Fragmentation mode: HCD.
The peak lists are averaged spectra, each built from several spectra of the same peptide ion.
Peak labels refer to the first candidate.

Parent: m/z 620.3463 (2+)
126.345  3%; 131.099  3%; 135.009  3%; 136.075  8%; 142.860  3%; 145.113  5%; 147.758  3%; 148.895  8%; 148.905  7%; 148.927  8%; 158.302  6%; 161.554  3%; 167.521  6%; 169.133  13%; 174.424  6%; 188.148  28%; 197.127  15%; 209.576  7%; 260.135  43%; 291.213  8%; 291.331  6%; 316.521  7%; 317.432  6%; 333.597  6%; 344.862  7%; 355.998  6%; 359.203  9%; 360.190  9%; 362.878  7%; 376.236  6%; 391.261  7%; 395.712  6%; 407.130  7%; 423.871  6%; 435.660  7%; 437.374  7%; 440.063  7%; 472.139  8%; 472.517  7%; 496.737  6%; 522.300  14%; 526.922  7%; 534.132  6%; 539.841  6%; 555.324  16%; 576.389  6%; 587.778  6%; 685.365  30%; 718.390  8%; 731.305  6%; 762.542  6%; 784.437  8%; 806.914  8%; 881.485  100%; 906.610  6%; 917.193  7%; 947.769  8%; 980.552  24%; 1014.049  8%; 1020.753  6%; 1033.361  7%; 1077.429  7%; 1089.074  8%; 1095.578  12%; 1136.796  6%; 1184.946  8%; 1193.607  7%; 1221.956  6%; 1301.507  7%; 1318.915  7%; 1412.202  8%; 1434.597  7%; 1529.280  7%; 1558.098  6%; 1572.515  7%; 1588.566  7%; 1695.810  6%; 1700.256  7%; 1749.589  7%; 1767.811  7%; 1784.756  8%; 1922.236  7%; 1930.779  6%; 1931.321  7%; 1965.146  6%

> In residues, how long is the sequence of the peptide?
It contains 9 residues.

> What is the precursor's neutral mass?
1238.678 Da, where the mass equals 2 times (m/z − 1.00728).

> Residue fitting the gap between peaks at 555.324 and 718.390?
Observed difference: 163.066. Matching residue: tyrosine (Y). Residue mass: 163.063.

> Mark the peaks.
522.300 y4
685.365 y5 +Y
784.437 y6 +V
881.485 y7 +P
980.552 y8 +V
260.135 b1 +[iTRAQ4plex]-D
359.203 b2 +V
555.324 b4 +PV
718.390 b5 +Y
360.190 PVY internal
136.075 immonium Y

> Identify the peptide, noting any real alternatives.
[iTRAQ4plex]-DVPVYLFSR (very high)

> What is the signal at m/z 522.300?
The identity of the m/z 522.300 peak is y4: the last 4 residues (LFSR), charge 1+.

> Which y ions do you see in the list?
y4, y5, y6, y7 and y8.

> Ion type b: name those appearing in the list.
b1, b2, b4 and b5.